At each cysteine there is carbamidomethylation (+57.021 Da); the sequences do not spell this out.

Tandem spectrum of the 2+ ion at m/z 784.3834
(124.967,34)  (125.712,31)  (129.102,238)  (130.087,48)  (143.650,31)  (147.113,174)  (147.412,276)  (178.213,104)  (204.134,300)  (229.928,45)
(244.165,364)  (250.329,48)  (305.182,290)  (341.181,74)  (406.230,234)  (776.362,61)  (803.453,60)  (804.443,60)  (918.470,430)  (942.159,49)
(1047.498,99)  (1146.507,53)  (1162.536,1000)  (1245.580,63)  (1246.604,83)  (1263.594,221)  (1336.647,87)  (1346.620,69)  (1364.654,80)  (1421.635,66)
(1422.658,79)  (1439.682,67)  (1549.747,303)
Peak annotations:
147.113  y1 +K
204.134  y2 +G
305.182  y3 +T
406.230  y4 +T
803.453  b7
918.470  b8 +D
1047.498  b9 +E
1162.536  b10 +D
1263.594  b11 +T
1364.654  b12 +T
1421.635  b13 +G
129.102  y1-H2O
130.087  y1-NH3
1245.580  b11-H2O
1346.620  b12-H2O
1336.647  a12
Match: RIGVFTEDEDTTGK (confidence 99%)
Molecular formula: C66H106N18O26 | Calculated mass: 1566.7526 Da | Mass error: -0.2 ppm | Share of listed intensity explained: 66% | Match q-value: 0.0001 | Order not shown by the fragments: R1-E7

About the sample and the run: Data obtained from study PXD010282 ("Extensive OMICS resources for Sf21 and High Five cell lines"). Organisms in this study: Spodoptera frugiperda and Trichoplusia ni. Cleaved with trypsin. Processing: isotope clusters collapsed and converted to charge 1; other peaks left as measured.